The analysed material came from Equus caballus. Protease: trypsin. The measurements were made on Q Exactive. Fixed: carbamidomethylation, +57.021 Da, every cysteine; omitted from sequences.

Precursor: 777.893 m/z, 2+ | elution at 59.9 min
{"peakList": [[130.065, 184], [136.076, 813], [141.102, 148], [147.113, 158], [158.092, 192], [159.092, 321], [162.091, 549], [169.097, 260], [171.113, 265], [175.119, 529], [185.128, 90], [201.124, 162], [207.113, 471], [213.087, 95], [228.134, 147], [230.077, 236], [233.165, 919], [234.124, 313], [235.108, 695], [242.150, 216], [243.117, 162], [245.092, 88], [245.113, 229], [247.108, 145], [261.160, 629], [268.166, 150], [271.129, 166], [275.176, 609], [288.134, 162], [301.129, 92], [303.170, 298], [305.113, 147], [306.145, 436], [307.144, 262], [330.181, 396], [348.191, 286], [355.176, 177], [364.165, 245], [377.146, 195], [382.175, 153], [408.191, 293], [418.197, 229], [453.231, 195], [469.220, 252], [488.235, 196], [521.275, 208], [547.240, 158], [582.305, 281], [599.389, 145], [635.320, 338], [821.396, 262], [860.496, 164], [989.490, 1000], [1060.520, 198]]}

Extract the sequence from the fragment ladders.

For precursor m/z 777.893 and charge 2+: neutral mass 1553.771 Da.

y series from the C-terminal end, starting value H2O + H+ (19.018):
y1 147.113: +128.095 = K
y2 307.144: +160.031 = C(+57.02)
y3 408.191: +101.047 = T
y4 521.275: +113.084 = L/I
y5 635.320: +114.045 = N
y6 821.396: +186.076 = W
y8 989.490: +168.094 = maybe A + P; order not shown
y9 1060.520: +71.030 = A
How far from the last y ion to MH+? 494.26 = a gap, left open

b series, N-terminal residue first, counted from a proton (1.007):
b2 261.160: +260.153 = maybe F + L/I; order not shown
b3 348.191: +87.031 = S

Given the precursor mass, the b ion at 348.191 and the y ion at 1060.520 break bonds that are 147.08 apart: F

From these steps alone: {260.153}SFA{168.094}WNLTCK. L = Leu or Ile.

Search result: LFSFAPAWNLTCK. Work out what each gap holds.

260.153 = LF (calculated 260.152)
168.094 = PA (calculated 168.090)
Total: 1553.770 Da calculated, 1553.771 Da from the precursor.

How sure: confident
Matched peaks:
y1	147.113
immonium W	159.092
a2	233.165
b2	261.160
int(SFA-H2O)	288.134
int(SFA)	306.145
y2	307.144
b3-H2O	330.181
b3	348.191
int(PAW)	355.176
int(FSF-H2O)	364.165
int(FSF)	382.175
y3	408.191
int(PAWN)	469.220
y4	521.275
int(PAWNL)	582.305
y5	635.320
y6	821.396
y8	989.490
y9	1060.520